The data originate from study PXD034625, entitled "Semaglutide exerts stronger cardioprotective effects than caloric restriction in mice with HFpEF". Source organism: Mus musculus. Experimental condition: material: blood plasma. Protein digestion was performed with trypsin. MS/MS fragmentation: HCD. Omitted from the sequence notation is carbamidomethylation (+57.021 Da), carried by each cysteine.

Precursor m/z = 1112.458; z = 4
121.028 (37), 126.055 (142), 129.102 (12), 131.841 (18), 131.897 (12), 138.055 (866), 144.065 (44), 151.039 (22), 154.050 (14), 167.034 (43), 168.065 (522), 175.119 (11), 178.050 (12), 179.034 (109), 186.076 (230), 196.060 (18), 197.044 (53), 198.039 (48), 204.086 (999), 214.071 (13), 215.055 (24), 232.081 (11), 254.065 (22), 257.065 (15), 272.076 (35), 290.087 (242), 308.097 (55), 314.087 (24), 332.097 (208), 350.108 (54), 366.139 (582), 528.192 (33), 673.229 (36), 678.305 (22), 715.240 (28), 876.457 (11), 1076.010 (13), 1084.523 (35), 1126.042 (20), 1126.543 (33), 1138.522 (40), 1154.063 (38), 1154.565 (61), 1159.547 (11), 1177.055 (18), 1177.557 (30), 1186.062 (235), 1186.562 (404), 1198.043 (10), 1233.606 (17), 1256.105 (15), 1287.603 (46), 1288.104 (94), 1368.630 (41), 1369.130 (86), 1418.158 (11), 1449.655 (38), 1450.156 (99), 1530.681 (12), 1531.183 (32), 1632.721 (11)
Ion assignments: no ion series assigned
Sequence: no confident match
Precursor neutral mass: 4445.803 Da